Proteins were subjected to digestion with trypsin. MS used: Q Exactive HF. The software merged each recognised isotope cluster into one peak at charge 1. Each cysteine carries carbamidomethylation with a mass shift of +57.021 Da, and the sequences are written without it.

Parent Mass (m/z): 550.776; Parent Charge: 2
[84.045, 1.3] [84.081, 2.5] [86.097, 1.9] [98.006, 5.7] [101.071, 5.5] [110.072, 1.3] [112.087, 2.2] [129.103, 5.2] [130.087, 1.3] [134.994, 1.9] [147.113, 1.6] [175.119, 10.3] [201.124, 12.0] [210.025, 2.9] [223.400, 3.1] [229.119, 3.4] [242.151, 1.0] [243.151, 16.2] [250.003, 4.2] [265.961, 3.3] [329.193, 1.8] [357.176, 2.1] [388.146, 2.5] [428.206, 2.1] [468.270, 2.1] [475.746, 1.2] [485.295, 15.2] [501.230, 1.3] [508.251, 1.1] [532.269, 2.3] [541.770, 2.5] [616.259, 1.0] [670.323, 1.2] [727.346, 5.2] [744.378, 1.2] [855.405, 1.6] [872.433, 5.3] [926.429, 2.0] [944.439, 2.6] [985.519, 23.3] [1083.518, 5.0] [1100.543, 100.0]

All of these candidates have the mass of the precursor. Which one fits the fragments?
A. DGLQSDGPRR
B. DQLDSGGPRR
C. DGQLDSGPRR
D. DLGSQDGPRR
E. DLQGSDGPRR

E, which is DLQGSDGPRR. Matched ions (b and y): 6 for A, 7 for B, 5 for C, 8 for D and 10 for E.

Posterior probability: 99%
Identified fragments:
| m/z | ion |
|---|---|
| 175.12 | y1 |
| 485.30 | y4 |
| 744.38 | y7 |
| 872.43 | y8 |
| 985.52 | y9 |
| 229.12 | b2 |
| 357.18 | b3 |
| 501.23 | b5 |
| 616.26 | b6 |
| 926.43 | b9 |
| 468.27 | y4-NH3 |
| 670.32 | y6-NH3 |
| 727.35 | y7-NH3 |
| 855.41 | y8-NH3 |
| 428.21 | y8-NH3^2 |
| 201.12 | a2 |
| 541.77 | parent-H2O^2 |
| 1100.54 | parent |
| 388.15 | internal QGSD |
| 84.05 | imm Q-NH3 |
| 86.10 | imm L/I |
| 101.07 | imm Q |
| 112.09 | imm R-NH3 |